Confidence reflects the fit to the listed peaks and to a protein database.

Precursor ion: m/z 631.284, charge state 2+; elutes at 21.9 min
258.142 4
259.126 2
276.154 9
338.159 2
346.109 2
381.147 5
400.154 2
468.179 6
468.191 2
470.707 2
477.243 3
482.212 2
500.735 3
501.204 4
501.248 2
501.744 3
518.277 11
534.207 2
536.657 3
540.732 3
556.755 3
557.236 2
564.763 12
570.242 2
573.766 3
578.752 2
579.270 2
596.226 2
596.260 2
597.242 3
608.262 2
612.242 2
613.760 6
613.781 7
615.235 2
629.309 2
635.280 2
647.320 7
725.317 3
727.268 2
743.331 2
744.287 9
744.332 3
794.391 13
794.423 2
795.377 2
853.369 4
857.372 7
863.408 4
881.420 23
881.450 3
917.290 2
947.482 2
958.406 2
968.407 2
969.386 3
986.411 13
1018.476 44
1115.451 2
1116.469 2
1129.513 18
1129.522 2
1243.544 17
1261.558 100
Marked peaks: 276.154 [y2], 518.277 [y4], 647.320 [y5], 794.391 [y6], 881.420 [y7], 1018.476 [y8], 573.766 [y9++], 381.147 [b3], 468.179 [b4], 744.287 [b6], 857.372 [b7], 986.411 [b8], 1115.451 [b9], 258.142 [y2-H2O], 259.126 [y2-NH3], 501.248 [y4-NH3], 629.309 [y5-H2O], 863.408 [y7-H2O], 500.735 [y8-H2O++], 1129.513 [y9-NH3], 564.763 [y9-H2O++], 597.242 [b5-H2O], 727.268 [b6-NH3], 968.407 [b8-H2O], 969.386 [b8-NH3], 1261.558 [precursor], 501.204 [int(HSFE)]
Candidates, best first:
#1 DQHSFELEEK, probability 0.99
Theoretical neutral mass: 1260.5622 Da; Intensity explained: 75%; Bond coverage: 9 of 9; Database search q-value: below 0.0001; From protein: Atlastin GTPase 3 (ATL3, A0AAA9TZB6); Location: 116-125; Organism: Bos taurus; Order not shown by the fragments: none

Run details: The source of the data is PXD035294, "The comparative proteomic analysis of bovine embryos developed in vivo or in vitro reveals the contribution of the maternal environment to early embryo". Sample source (organism): Bos taurus. Conditions of this sample: material: pool of 4 embryos; time: 4-6 cell stage. Peptides were produced with trypsin as the protease. Instrument | timsTOF.